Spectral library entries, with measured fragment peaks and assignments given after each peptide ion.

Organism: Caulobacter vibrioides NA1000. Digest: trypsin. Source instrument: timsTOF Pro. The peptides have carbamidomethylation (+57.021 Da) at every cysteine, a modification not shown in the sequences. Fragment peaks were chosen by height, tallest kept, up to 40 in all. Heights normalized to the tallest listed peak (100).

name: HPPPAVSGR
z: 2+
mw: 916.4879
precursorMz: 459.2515
masses: [210.528, 218.113, 235.119, 253.014, 293.666, 314.154, 314.164, 345.547, 360.108, 363.222, 365.220, 391.725, 403.170, 412.212, 418.241, 441.740, 450.261, 457.256, 462.278, 470.210, 480.245, 489.278, 515.239, 527.278, 568.334, 572.369, 574.041, 577.137, 586.329, 587.354, 635.214, 636.192, 666.356, 683.380, 683.406, 686.393, 689.373, 721.392, 780.434, 899.486]
heights: [4.1, 3.7, 6.6, 3.2, 3.1, 6.6, 5.9, 2.7, 1.9, 1.9, 2.1, 6.1, 1.9, 2.8, 4.2, 2.3, 4.3, 2.2, 2.2, 3.4, 1.9, 7.4, 2.2, 5.2, 2.7, 2.1, 2.4, 2.2, 62.4, 2.2, 2.5, 2.3, 4.0, 100.0, 2.7, 4.2, 2.0, 2.0, 51.3, 33.5]
label: [null, null, "b2", null, "y6++", null, "b3-H2O", null, null, null, "int. PPAV", null, null, null, "y4", null, null, null, null, null, null, "y5", null, null, null, null, null, null, "y6", null, null, null, "y7-NH3", "y7", null, null, null, null, "y8", null]
ID confidence: almost certain

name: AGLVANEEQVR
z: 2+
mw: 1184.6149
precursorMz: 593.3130
masses: [242.148, 296.194, 299.172, 313.186, 313.218, 314.227, 341.214, 367.231, 384.260, 388.190, 402.244, 412.252, 472.743, 473.242, 509.272, 513.268, 529.281, 531.287, 532.303, 567.280, 584.305, 627.351, 638.318, 642.321, 660.329, 740.321, 768.351, 774.373, 774.407, 784.386, 828.382, 845.409, 855.381, 926.463, 944.479, 954.455, 970.492, 1040.533, 1052.534, 1139.593]
heights: [13.4, 1.8, 6.4, 3.3, 3.0, 2.0, 11.0, 3.3, 3.6, 2.1, 5.6, 4.1, 3.8, 5.2, 3.5, 1.9, 2.3, 17.2, 2.2, 1.9, 5.3, 1.8, 2.9, 3.5, 17.4, 2.1, 1.9, 53.9, 2.4, 1.8, 5.7, 100.0, 3.1, 2.6, 30.7, 1.8, 2.2, 4.0, 1.9, 2.5]
label: ["b3", null, null, null, null, null, "b4", null, "a5", null, "y3", "b5", "y8++", null, "b6-NH3", "y4-H2O", "y9++", "y4", null, null, "prec-H2O++", null, "b7-NH3", "y5-H2O", "y5", null, null, "y6", null, "b8", "y7-NH3", "y7", null, "y8-H2O", "y8", null, null, "y9-NH3", null, null]
ID confidence: almost certain